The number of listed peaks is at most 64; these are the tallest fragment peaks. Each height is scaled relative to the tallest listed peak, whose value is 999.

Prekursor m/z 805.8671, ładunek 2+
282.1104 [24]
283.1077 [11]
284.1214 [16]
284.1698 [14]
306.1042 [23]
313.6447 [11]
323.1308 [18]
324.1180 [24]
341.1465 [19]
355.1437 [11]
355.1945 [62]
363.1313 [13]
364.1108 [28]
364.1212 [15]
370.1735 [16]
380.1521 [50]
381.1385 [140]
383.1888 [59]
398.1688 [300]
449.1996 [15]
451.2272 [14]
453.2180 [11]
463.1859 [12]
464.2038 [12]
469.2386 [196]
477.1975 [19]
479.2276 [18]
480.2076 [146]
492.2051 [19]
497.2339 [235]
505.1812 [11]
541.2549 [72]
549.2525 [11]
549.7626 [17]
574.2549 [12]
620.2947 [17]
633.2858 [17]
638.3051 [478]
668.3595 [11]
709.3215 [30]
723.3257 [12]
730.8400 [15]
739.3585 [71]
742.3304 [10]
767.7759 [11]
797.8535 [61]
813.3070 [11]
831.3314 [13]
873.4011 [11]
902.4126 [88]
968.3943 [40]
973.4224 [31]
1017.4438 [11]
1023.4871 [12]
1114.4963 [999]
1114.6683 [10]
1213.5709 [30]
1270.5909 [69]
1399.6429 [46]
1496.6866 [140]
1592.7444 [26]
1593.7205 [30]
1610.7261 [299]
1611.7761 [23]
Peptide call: NPEGVPDYTPPC(cam)HK
How sure: high
Elemental formula: C70H103N19O23S
Calculated mass: 1609.7195 Da
Precursor error: +0.1 ppm
Explained intensity: 84%
Precursor neutral mass: 1609.720 Da
Order not shown by the fragments: P11-C12, H13-K14
Annotation:
| m/z | ion |
|---|---|
| 284.1698 | y2 |
| 541.2549 | y4 |
| 638.3051 | y5 |
| 739.3585 | y6 |
| 902.4126 | y7 |
| 1017.4438 | y8 |
| 1114.4963 | y9 |
| 1213.5709 | y10 |
| 1270.5909 | y11 |
| 1399.6429 | y12 |
| 1496.6866 | y13 |
| 341.1465 | b3 |
| 398.1688 | b4 |
| 497.2339 | b5 |
| 709.3215 | b7 |
| 973.4224 | b9 |
| 323.1308 | b3-H2O |
| 324.1180 | b3-NH3 |
| 380.1521 | b4-H2O |
| 381.1385 | b4-NH3 |
| 479.2276 | b5-H2O |
| 480.2076 | b5-NH3 |
| 370.1735 | a4 |
| 469.2386 | a5 |
| 1610.7261 | precursor |
| 355.1437 | PPC(cam) internal |
| 477.1975 | PDYT internal |
| 492.2051 | PPC(cam)H internal |
| 574.2549 | PDYTP internal |

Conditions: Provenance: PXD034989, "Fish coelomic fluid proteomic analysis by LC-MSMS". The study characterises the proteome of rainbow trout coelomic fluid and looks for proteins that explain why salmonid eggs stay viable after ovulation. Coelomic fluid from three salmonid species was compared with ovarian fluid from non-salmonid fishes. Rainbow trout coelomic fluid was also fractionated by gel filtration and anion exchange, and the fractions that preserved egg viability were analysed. Proteolytic enzyme: trypsin. Source instrument: timsTOF Pro.